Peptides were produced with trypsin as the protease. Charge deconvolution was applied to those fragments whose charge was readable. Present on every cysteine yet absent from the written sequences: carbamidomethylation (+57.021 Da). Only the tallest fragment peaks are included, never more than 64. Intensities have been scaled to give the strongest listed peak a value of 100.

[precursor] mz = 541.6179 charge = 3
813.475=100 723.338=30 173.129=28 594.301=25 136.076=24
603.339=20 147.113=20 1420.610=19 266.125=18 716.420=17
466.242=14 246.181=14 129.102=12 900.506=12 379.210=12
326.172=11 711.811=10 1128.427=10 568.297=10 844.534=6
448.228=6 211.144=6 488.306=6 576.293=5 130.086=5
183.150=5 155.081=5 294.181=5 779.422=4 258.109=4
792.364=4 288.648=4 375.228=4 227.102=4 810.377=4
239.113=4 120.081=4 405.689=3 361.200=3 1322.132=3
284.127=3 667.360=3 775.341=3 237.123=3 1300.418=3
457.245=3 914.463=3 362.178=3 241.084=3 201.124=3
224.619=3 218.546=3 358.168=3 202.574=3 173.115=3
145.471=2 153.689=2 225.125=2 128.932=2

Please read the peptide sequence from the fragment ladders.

The precursor has m/z 541.6179 and charge 3+, which gives a neutral mass of 1621.832 Da.

Here is the y series, read from the C-terminus and starting from water plus a proton (19.018):
y1 147.113: +128.095 = K
y2 246.181: +99.068 = V
y3 375.228: +129.047 = E
y4 488.306: +113.078 = L/I
y5 603.339: +115.033 = D
y6 716.420: +113.081 = L/I
y7 813.475: +97.055 = P
y8 900.506: +87.031 = S
From: last y ion; to: whole peptide (MH+); difference: 722.33 = an unread stretch

b ions in order from the N-terminus, measured from a proton (1.007):
b2 266.125: +265.118 = a gap that may be H + Q (this step gives no order)
b3 379.210: +113.085 = L/I
b4 466.242: +87.032 = S
b5 594.301: +128.059 = Q
b6 723.338: +129.037 = E
b7 810.377: +87.039 = S

Sequence with mass gaps: [265.118]LSQESPLDLEVK. L = Leu or Ile.

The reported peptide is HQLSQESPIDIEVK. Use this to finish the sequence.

HQ weighs 265.117, for the gap of 265.118.
Its calculated mass is 1621.831 Da, and the precursor gives 1621.832.

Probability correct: 99%
Labelled peaks:
- 129.10: y1-H2O
- 130.09: y1-NH3
- 147.11: y1
- 173.13: LS-CO internal
- 183.15: PI-CO internal
- 201.12: LS internal
- 211.14: PI internal
- 224.62: b4-H2O++
- 246.18: y2
- 258.11: QE internal
- 266.13: b2
- 288.65: b5-H2O++
- 326.17: PID internal
- 361.20: b3-H2O
- 362.18: b6++
- 375.23: y3
- 379.21: b3
- 405.69: b7++
- 448.23: b4-H2O
- 466.24: b4
- 488.31: y4
- 568.30: PIDIE internal
- 576.29: b5-H2O
- 594.30: b5
- 603.34: y5
- 716.42: y6
- 723.34: b6
- 792.36: b7-H2O
- 810.38: b7
- 813.48: y7
- 900.51: y8